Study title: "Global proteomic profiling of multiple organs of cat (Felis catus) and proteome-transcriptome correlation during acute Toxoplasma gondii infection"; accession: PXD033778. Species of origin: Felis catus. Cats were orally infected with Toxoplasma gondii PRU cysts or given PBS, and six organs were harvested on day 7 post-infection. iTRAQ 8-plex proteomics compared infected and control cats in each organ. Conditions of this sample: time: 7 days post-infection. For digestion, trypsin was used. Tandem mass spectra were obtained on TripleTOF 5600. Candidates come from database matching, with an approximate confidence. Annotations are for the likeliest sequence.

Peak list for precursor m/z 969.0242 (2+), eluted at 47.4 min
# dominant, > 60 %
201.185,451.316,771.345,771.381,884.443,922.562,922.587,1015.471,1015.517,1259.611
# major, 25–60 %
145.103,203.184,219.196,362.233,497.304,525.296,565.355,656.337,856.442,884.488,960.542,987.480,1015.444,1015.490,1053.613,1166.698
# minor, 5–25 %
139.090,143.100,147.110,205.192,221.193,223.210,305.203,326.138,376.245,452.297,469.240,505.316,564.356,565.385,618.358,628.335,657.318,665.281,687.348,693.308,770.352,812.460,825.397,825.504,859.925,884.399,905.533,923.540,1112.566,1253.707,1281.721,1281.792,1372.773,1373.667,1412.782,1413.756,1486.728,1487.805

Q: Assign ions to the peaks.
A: 451.316 y_1+ +K(+304.21), 565.355 y_2+ +N, 825.504 y_4+ +FI, 922.562 y_5+ +P, 1053.613 y_6+ +M, 1166.698 y_7+ +L, 1281.721 y_8+ +D, 1412.782 y_9+ +M, 362.233 b_1+ +(+304.21)-G, 525.296 b_2+ +Y, 656.337 b_3+ +M, 884.443 b_5+ +DL, 1015.490 b_6+ +M, 1259.611 b_8+ +PF, 1486.728 b_10+ +IN, 905.533 y_5-NH3+, 497.304 a_2+, 628.335 a_3+

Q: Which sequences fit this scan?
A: (+304.21)-GYMDLMPFINK(+304.21)
Confidence: 99%
Other candidates: -

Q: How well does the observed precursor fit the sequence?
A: The computed m/z is 969.0279; the error is therefore -3.8 ppm.

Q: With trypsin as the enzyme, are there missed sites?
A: Count: 0.

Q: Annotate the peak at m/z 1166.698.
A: The signal at m/z 1166.698 corresponds to y_7+, namely the last 7 residues (LMPFINK), charge 1+.

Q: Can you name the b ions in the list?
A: b1, b2, b3, b5, b6, b8 and b10.